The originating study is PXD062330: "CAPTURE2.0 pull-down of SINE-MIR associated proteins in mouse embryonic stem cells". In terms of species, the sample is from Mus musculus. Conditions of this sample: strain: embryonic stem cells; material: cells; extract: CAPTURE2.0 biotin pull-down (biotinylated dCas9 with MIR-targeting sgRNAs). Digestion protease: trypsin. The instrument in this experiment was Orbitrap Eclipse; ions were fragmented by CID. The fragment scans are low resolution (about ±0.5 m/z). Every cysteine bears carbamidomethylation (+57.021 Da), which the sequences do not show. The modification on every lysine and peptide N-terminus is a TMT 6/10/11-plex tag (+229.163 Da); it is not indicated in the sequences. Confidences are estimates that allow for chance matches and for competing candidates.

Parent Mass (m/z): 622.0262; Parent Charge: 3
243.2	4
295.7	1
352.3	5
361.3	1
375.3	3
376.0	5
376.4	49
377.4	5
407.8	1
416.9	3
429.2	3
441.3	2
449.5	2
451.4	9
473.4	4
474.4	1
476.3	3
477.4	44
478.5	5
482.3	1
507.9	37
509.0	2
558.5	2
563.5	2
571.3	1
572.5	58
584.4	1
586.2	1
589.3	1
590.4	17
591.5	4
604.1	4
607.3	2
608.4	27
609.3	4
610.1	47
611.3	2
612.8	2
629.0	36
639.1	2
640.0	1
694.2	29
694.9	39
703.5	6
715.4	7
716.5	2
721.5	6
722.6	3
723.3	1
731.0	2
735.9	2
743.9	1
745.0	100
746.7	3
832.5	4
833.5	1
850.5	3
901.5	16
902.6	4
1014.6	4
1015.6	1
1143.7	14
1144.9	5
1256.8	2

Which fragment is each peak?
376.4	y1
477.4	y2
608.4	y3
721.5	y4
850.5	y5
715.4	b5
901.5	b6
451.4	b6²⁺
1014.6	b7
507.9	b7²⁺
1143.7	b8
572.5	b8²⁺
1256.8	b9
629.0	b9²⁺
694.9	b10²⁺
745.0	b11²⁺
590.4	y3-H2O
832.5	y5-H2O
473.4	y6-H2O²⁺
735.9	b11-H2O²⁺
377.4	y1 iso1
478.5	y2 iso1
591.5	y3-H2O iso1
609.3	y3 iso1
716.5	b5 iso1
722.6	y4 iso1
833.5	y5-H2O iso1
902.6	b6 iso1
1015.6	b7 iso1
1144.9	b8 iso1

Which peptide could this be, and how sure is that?
LVDSAWLEIMTK
Confidence in the match: 99%

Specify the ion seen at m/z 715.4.
mz=715.4; ion=b5; description=the first 5 residues (LVDSA), charge 1+

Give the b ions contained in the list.
b5, b6, b7, b8, b9, b10 and b11.

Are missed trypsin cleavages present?
There are none.

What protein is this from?
Tyrosine-protein kinase BAZ1B (Baz1b, Q9Z277), residues 102 to 113.